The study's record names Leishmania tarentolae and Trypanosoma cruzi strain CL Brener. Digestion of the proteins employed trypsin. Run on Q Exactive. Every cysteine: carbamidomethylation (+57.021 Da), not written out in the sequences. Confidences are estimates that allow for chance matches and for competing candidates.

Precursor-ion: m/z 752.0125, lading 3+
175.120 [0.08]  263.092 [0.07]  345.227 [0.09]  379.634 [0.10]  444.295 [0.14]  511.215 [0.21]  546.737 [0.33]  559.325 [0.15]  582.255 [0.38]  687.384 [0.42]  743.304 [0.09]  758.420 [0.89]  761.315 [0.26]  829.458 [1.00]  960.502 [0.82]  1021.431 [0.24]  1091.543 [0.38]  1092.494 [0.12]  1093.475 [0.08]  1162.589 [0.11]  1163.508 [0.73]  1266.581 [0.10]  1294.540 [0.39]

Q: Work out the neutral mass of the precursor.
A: 2253.016 Da, calculated as (m/z − 1.00728) × 3.

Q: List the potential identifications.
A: ADRDESSPYAAMMAAQDVVAR
Confidence: 99%

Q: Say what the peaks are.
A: 175.120 = y1, 263.092 = int. MM, 345.227 = y3, 444.295 = y4, 511.215 = b9++, 546.737 = b10++, 559.325 = y5, 582.255 = b11++, 687.384 = y6, 743.304 = b7-H2O, 758.420 = y7, 761.315 = b7, 829.458 = y8, 960.502 = y9, 1021.431 = b9, 1091.543 = y10, 1162.589 = y11, 1163.508 = b11, 1294.540 = b12

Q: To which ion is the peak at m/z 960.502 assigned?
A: The signal at m/z 960.502 corresponds to y9, namely the last 9 residues (MAAQDVVAR), charge 1+.

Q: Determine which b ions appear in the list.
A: b7, b9, b10, b11 and b12.

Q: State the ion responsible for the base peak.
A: m/z 829.458 is due to y8, that is, the last 8 residues (AAQDVVAR), charge 1+.

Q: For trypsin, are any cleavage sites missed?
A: Count: 1. Location: after R3.